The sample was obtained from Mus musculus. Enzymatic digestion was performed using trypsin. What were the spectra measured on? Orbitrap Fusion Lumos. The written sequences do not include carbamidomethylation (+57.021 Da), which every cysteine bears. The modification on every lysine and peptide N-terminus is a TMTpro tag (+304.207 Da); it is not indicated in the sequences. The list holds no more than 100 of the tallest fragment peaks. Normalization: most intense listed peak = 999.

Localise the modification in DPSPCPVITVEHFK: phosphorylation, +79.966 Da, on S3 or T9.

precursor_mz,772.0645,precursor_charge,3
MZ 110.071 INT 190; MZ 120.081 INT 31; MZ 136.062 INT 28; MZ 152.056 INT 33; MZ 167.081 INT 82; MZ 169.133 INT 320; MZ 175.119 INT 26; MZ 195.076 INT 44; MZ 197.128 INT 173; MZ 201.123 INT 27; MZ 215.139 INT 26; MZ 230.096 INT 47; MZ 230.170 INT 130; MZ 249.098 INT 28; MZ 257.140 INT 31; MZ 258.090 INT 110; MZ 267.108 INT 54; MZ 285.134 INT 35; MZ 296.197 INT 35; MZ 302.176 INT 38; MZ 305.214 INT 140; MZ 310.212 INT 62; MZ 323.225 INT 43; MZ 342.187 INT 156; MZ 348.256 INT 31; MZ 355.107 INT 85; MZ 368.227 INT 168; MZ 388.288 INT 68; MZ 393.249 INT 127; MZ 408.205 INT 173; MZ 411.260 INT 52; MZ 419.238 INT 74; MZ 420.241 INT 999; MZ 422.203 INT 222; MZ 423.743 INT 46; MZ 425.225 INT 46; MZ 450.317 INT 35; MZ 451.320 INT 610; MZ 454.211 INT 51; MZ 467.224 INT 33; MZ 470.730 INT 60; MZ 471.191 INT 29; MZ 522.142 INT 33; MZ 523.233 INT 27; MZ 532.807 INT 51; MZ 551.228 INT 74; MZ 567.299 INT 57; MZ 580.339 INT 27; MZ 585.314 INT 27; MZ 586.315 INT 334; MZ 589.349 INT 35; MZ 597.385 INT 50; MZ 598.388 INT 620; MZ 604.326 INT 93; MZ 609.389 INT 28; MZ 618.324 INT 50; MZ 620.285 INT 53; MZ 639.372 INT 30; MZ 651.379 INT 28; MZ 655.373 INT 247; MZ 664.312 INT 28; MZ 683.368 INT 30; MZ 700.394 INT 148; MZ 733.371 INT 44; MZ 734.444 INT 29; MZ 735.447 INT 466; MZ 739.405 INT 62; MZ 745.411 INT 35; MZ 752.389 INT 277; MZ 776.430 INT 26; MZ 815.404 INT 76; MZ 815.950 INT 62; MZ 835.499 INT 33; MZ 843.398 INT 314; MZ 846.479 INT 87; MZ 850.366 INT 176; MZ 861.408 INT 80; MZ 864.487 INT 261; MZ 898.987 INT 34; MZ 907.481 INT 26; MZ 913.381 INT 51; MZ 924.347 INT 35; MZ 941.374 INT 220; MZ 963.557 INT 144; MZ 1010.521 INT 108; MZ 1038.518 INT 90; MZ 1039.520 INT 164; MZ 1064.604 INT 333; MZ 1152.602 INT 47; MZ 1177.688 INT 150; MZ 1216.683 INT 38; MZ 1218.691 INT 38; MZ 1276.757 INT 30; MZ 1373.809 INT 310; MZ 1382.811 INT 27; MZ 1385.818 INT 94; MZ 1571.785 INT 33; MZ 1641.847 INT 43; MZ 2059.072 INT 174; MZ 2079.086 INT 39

S3 bears the modification, and the peptide is DPS[Phospho]PCPVITVEHFK. There is a fit between b5 at 941.374, y6 at 1064.604 and y9 at 1373.809 and S3, and none between b5 at 941.374, y6 at 1064.604 and y9 at 1373.809 and T9.

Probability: 99%
Fragment assignments: [(110.071, "imm. H"), (120.081, "imm. F"), (169.133, "internal PV-CO"), (197.128, "internal PV"), (201.123, "internal TV"), (215.139, "internal IT"), (230.096, "internal PC-CO"), (249.098, "internal EH-H2O"), (257.140, "internal HF-CO"), (258.090, "internal PC"), (267.108, "internal EH"), (285.134, "internal HF"), (305.214, "intact tag"), (310.212, "internal PVI"), (368.227, "y3^2+"), (411.260, "internal PVIT"), (420.241, "b1"), (423.743, "y4-H2O^2+"), (451.320, "y1"), (454.211, "internal PCPV"), (467.224, "internal TVEH"), (522.142, "internal PS[Phospho]PC"), (532.807, "y6^2+"), (567.299, "internal PCPVI"), (580.339, "y7-H2O^2+"), (586.315, "b3-H3PO4"), (589.349, "y7^2+"), (598.388, "y2"), (639.372, "internal PVITVE"), (683.368, "b4-H3PO4"), (735.447, "y3"), (739.405, "p-H3PO4^3+"), (815.950, "y11^2+"), (843.398, "b5-H3PO4"), (846.479, "y4-H2O"), (864.487, "y4"), (898.987, "y13-H3PO4^2+"), (913.381, "a5"), (941.374, "b5"), (963.557, "y5"), (1039.520, "b7-H3PO4"), (1064.604, "y6"), (1152.602, "b8-H3PO4"), (1177.688, "y7"), (1276.757, "y8"), (1373.809, "y9")]